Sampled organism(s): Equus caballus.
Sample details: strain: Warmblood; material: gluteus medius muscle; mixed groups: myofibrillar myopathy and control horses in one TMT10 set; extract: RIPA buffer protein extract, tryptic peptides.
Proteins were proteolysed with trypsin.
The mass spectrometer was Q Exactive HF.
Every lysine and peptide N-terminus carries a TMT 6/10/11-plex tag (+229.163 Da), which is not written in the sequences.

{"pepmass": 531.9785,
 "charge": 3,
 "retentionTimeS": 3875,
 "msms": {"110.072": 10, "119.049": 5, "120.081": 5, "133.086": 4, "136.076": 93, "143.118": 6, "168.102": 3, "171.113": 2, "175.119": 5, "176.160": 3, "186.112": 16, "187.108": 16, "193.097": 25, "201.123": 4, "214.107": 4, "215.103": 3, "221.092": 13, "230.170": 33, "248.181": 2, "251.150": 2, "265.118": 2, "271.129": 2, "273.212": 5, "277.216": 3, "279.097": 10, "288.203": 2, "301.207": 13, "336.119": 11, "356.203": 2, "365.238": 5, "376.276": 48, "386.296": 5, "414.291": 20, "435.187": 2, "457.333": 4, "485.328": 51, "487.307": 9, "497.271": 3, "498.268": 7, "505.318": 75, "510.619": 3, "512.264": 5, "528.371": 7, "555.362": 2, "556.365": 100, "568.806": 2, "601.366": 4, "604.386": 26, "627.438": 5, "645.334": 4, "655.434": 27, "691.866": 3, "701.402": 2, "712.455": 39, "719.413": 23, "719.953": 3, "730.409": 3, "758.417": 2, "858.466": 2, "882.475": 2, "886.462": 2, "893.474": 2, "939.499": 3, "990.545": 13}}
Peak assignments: 376.28 y1 +K, 505.32 y2 +E, 604.39 y3 +V, 719.41 y4 +D, 882.48 y5 +Y, 939.50 y6 +G, 301.21 b1 +A, 414.29 b2 +L, 485.33 b3 +A, 556.37 b4 +A, 655.43 b5 +V, 712.46 b6 +G, 990.55 b8 +YD, 487.31 y2-H2O, 701.40 y4-H2O, 273.21 a1, 386.30 a2, 457.33 a3, 528.37 a4, 627.44 a5, 143.12 internal AV-CO, 171.11 internal AV, 187.11 internal DV-CO, 193.10 internal GY-CO, 215.10 internal DV, 221.09 internal GY, 279.10 internal YD, 336.12 internal GYD, 435.19 internal VGYD, 136.08 Imm-Y, 230.17 whole tag
Peptide call: ALAAVGYDVEK
Conf.: 0.99
Molecular formula: C67[13C]8H122N14[15N]2O21; Precursor error: -2.7 ppm; Bond coverage: 10 of 10; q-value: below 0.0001; Protein match: H1.3 linker histone, cluster member (H1-2, F6S2F8); Position in protein: 66-76; Organism: Equus caballus; Precursor neutral mass: 1592.914 Da